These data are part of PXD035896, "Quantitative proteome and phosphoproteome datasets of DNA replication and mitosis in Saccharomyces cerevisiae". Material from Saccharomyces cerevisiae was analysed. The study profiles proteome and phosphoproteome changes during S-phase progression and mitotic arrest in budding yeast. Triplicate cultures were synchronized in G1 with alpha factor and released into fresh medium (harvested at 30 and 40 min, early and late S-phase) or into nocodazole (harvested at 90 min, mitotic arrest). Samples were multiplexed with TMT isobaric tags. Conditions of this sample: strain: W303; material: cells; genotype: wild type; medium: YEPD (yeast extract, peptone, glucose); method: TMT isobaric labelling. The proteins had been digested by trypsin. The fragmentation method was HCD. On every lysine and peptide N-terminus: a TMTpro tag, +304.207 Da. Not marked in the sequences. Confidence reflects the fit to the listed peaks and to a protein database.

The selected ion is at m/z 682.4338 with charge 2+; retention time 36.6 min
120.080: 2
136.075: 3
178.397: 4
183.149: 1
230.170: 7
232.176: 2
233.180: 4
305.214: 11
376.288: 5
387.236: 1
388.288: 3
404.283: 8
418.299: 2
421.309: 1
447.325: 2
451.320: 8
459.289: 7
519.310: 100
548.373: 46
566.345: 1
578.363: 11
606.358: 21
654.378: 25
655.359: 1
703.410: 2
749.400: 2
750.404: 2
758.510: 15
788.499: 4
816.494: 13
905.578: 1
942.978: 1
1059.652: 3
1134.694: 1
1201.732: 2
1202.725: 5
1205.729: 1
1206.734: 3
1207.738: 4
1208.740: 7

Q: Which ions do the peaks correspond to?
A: 451.320 y1 +K; 548.373 y2 +P; 758.510 y4 +PI; 905.578 y5 +F; 459.289 b2 +PG; 606.358 b3 +F; 703.410 b4 +P; 816.494 b5 +I; 578.363 a3; 788.499 a5; 120.080 imm(F); 305.214 whole tag

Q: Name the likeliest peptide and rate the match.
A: PGFPIPK (0.98)

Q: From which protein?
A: Uncharacterized mitochondrial outer membrane protein YDR381C-A (YDR381C-A, Q3E6R5), residues 63 to 69.

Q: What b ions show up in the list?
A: b2, b3, b4 and b5.